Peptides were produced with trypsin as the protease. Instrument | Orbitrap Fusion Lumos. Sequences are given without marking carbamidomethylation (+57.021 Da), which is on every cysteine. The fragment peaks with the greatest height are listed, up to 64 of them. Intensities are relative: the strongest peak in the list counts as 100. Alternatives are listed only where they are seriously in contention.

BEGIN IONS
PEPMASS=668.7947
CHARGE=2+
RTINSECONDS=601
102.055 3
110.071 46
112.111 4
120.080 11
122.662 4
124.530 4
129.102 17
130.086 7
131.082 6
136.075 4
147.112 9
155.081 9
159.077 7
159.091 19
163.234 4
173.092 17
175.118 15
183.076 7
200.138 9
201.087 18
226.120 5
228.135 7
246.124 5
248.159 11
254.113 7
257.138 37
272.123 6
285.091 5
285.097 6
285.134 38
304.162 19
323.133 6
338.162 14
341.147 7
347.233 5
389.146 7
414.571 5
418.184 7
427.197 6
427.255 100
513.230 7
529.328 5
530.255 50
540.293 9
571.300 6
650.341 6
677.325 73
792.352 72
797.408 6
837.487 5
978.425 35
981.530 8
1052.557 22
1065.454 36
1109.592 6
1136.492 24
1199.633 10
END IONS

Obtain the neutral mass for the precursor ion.
It is 1335.575 Da, since (m/z − 1.00728) × 2 gives that value.

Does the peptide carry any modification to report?
No, none.

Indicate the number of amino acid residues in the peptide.
Residues: 11.

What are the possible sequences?
EAASWDFPEER
Est. probability: 0.99
Other candidates: none

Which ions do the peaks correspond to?
175.118 y1
304.162 y2
530.255 y4
677.325 y5
792.352 y6
978.425 y7
1065.454 y8
1136.492 y9
201.087 b2
272.123 b3
513.230 y4-NH3
183.076 b2-H2O
254.113 b3-H2O
341.147 b4-H2O
102.055 a1
173.092 a2
131.082 internal-AS-CO
159.077 internal-AS
389.146 internal-SWD
120.080 immonium F
159.091 immonium W

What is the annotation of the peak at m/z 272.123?
The annotation at m/z 272.123 is b3, which stands for the first 3 residues (EAA), charge 1+.

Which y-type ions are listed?
y1, y2, y4, y5, y6, y7, y8 and y9.